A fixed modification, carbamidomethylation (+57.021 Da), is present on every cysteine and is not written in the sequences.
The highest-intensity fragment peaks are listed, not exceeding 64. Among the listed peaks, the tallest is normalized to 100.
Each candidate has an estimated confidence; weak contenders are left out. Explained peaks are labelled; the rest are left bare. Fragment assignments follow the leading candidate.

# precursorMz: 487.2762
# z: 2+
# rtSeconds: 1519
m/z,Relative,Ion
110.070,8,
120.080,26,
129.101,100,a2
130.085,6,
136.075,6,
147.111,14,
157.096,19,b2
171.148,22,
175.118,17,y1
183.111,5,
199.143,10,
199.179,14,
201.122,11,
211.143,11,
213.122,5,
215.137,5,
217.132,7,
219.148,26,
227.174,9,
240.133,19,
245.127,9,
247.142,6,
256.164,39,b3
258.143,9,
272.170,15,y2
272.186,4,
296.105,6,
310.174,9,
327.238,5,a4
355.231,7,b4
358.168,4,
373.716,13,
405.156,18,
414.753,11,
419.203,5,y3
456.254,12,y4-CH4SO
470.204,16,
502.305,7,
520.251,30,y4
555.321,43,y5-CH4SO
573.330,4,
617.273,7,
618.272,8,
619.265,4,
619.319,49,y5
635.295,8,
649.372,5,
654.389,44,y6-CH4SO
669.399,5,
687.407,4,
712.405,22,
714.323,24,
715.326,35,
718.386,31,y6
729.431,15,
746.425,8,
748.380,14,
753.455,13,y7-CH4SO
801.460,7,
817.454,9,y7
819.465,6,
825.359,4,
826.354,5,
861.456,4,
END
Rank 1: GVVVVTM[Oxidation]PR (near certain, 99%)
Elemental formula: C42H76N12O12S; Bonds covered: 7 of 8; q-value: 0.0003; Observed mass: 972.538 Da

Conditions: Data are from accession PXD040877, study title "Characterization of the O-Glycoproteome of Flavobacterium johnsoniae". Taxon: Flavobacterium johnsoniae UW101. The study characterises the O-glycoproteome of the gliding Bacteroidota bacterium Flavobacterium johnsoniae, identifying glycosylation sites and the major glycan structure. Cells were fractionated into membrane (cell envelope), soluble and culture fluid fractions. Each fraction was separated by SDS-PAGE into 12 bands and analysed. Proteins were proteolysed with trypsin. The spectra were recorded on Orbitrap Fusion Lumos.